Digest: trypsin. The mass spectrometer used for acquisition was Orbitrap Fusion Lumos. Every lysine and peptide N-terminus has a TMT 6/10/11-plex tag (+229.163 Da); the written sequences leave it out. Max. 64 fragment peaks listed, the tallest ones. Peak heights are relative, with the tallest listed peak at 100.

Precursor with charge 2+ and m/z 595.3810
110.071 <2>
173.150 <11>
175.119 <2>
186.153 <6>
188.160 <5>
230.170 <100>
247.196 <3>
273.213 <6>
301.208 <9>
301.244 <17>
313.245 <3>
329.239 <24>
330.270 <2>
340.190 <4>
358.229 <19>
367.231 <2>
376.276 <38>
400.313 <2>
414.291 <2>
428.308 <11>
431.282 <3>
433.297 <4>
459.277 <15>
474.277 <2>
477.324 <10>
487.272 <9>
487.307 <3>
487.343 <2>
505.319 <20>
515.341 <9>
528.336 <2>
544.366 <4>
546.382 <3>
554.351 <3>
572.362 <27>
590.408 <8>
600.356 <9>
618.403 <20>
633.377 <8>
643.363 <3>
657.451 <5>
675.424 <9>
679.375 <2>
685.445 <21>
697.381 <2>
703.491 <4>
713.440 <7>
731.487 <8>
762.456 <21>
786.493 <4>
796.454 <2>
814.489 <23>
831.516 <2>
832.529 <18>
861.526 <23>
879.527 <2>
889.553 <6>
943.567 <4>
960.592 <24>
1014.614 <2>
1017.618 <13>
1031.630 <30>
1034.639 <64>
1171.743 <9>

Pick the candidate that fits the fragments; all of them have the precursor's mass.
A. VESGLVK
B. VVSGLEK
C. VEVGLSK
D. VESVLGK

B, namely VVSGLEK. Matched b and y ions: 4 for A, 12 for B, 4 for C and 6 for D.

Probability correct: 98%
Explained peaks:
376.276	y1
505.319	y2
618.403	y3
675.424	y4
762.456	y5
861.526	y6
329.239	b1
428.308	b2
515.341	b3
572.362	b4
685.445	b5
814.489	b6
487.307	y2-H2O
554.351	b4-H2O
301.244	a1
400.313	a2
487.343	a3
544.366	a4
657.451	a5
786.493	a6
230.170	cleaved tag